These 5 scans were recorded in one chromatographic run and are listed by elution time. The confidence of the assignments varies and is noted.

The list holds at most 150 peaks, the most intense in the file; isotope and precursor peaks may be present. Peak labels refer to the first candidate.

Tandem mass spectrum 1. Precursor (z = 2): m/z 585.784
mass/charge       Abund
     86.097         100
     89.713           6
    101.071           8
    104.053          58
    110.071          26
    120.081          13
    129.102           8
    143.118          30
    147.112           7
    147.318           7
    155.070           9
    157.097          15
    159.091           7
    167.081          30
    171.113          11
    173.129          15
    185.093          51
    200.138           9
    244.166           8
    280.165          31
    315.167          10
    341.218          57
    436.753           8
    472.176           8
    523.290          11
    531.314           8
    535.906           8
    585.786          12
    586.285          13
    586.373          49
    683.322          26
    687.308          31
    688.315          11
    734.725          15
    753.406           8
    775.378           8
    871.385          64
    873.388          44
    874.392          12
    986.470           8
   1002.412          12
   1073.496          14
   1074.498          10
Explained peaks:
- 86.097: imm(L/I)
- 129.102: y1-H2O
- 147.112: y1
- 157.097: a2
- 159.091: imm(W)
- 167.081: b2-H2O
- 185.093: b2
- 244.166: y2
- 280.165: b3-H2O
- 341.218: y3
- 687.308: y6
- 688.315: y6 13C
- 873.388: y7
- 874.392: y7 13C
- 986.470: y8
- 1073.496: y9
- 1074.498: y9 13C
Proposed sequence: PSIWGEC(cam)PPK
Reliability: 0.99

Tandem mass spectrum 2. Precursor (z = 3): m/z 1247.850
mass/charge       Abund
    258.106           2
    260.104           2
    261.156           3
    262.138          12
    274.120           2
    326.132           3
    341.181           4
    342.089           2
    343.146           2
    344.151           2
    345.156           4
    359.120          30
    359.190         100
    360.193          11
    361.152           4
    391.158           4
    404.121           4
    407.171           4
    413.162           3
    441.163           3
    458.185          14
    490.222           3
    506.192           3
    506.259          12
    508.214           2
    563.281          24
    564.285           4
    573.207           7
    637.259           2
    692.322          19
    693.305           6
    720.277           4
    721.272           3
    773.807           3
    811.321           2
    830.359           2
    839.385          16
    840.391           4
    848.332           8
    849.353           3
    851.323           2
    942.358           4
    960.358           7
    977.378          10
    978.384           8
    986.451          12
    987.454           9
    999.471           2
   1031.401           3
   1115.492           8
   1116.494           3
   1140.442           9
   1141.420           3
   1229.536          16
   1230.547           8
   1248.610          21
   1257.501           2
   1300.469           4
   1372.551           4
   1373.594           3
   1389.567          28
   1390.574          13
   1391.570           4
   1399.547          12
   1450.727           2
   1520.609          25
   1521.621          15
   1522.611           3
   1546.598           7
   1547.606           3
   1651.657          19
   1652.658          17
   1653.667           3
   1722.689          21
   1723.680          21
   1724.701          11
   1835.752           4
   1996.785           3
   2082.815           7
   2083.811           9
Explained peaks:
- 258.106: internal QE
- 260.104: internal C(cam)V
- 261.156: internal FL
- 262.138: y2
- 274.120: internal C(cam)I
- 341.181: y3-H2O
- 342.089: b3-NH3
- 345.156: internal C(cam)IA
- 359.120: b3
- 359.190: y3
- 360.193: y3 13C
- 361.152: internal LSC(cam)
- 391.158: internal DFQ
- 404.121: internal C(cam)NE
- 407.171: internal C(cam)VF
- 441.163: b4-NH3
- 458.185: b4
- 506.259: y4
- 563.281: y5
- 564.285: y5 13C
- 573.207: b5
- 692.322: y6
- 720.277: b6
- 839.385: y7
- 840.391: y7 13C
- 848.332: b7
- 960.358: b8-NH3
- 977.378: b8
- 978.384: b8 13C
- 986.451: y8
- 987.454: y8 13C
- 1115.492: y9
- 1116.494: y9 13C
- 1140.442: b9
- 1229.536: y10
- 1230.547: y10 13C
- 1300.469: b10
- 1372.551: y11-NH3
- 1389.567: y11
- 1390.574: y11 13C
- 1391.570: y11 13C2
- 1399.547: b11
- 1520.609: y12
- 1521.621: y12 13C
- 1546.598: b12
- 1547.606: b12 13C
- 1651.657: y13
- 1652.658: y13 13C
- 1653.667: y13 13C2
- 1722.689: y14
- 1723.680: y14 13C
- 1835.752: y15
- 2082.815: y17
- 2083.811: y17 13C
Proposed sequence: DNEVDFQEYC(cam)VFLSC(cam)IAMMC(cam)NEFFEGFPDK
Reliability: 0.99

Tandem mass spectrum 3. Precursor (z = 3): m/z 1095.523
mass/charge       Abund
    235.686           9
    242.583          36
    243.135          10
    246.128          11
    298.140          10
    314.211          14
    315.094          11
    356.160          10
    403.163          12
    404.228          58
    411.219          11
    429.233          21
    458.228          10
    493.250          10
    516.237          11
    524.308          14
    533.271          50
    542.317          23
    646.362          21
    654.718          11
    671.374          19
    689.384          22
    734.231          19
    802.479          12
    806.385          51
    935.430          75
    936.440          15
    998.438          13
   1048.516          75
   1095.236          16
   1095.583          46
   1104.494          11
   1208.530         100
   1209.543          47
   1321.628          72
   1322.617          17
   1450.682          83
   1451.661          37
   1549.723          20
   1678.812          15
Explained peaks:
- 243.135: internal EL
- 314.211: b3
- 403.163: internal ELC(cam)
- 404.228: y3
- 411.219: b4-H2O
- 429.233: b4
- 516.237: y4-NH3
- 524.308: b5-H2O
- 533.271: y4
- 542.317: b5
- 646.362: y5
- 671.374: b6-H2O
- 689.384: b6
- 802.479: b7
- 806.385: y6
- 935.430: y7
- 936.440: y7 13C
- 1048.516: y8
- 1208.530: y9
- 1209.543: y9 13C
- 1321.628: y10
- 1450.682: y11
- 1549.723: y12
- 1678.812: y13
Proposed sequence: SLLDLFLDMEAATGQEVELC(cam)LEC(cam)IEWAK with an M+1 precursor
Reliability: 0.85

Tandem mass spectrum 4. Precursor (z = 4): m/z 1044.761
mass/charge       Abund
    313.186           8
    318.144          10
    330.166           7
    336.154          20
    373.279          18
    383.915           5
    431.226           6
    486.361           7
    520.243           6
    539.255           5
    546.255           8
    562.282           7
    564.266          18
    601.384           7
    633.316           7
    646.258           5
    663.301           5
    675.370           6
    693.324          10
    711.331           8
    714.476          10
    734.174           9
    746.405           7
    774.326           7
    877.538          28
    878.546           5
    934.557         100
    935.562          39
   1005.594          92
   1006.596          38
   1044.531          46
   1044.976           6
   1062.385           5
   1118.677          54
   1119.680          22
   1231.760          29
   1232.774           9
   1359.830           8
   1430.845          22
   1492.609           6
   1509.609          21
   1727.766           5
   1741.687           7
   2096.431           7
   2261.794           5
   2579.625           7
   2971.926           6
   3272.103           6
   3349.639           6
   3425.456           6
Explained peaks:
- 313.186: internal QIA
- 318.144: b3-H2O
- 330.166: internal TLD
- 336.154: b3
- 373.279: y3
- 431.226: b4-H2O
- 486.361: y4
- 546.255: b5-H2O
- 564.266: b5
- 601.384: y5
- 693.324: b6-H2O
- 711.331: b6
- 714.476: y6
- 877.538: y7
- 878.546: y7 13C
- 934.557: y8
- 935.562: y8 13C
- 1005.594: y9
- 1006.596: y9 13C
- 1118.677: y10
- 1119.680: y10 13C
- 1231.760: y11
- 1232.774: y11 13C
- 1359.830: y12
- 1430.845: y13
- 1509.609: b13
- 1741.687: b15-H2O
Proposed sequence: SFTLDFGDYQDGYYSVQ(deam)TTEGEQIAQLIAGYIDIILK
Reliability: 0.35
Could also be: SFTLDFGDYQDGYYSVQTTEGEQ(deam)IAQLIAGYIDIILK (confidence 0.30); SFTLDFGDYQDGYYSVQTTEGEQIAQLIAGYIDIILK with an M+1 precursor (confidence 0.20)

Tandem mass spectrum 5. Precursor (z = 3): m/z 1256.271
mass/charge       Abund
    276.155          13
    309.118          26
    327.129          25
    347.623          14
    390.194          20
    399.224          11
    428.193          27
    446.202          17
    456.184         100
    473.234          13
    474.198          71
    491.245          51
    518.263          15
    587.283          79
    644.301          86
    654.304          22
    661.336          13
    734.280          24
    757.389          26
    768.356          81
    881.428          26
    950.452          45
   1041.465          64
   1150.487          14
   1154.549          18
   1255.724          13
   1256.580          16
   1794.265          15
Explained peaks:
- 276.155: y2
- 327.129: b4-NH3
- 390.194: y3
- 399.224: internal GILD
- 473.234: y4-H2O
- 474.198: b5-NH3
- 491.245: y4
- 518.263: internal FEQL
- 587.283: b6-NH3
- 644.301: b7-NH3
- 654.304: y5
- 661.336: b7
- 757.389: b8-NH3
- 768.356: y6
- 881.428: y7
- 1041.465: y8
- 1154.549: y9
Proposed sequence: QGASFIGILDIAGFEIFDLNSFEQLC(cam)INYTNEK
Reliability: 0.45
Could also be: QGASFLGILDIAGFEIFEVNSFEQLC(cam)INYTNEK (confidence 0.40)

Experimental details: Biological source: Homo sapiens. Steady-state SILAC comparison of autophagy-deficient (Atg5 knockout) and wild-type primary human fibroblasts. Heavy-labeled wild-type cells with vector were mixed 1:1 with unlabeled Atg5-/- cells from quiescent cultures, then fractionated and analyzed by LC-MS/MS. Recorded for this sample: run type: fraction series; material: primary fibroblasts, quiescent; genotype: mixed 1:1: Atg5 knockout and wild type with vector; method: SILAC 13C6 Arg/Lys heavy (wild type) vs light (Atg5-/-), high-pH fractionation, Q Exactive; silac mix: heavy wild type plus vector, light Atg5-/-; fraction: fraction 7. Digestion enzyme: trypsin. Frag. method: HCD.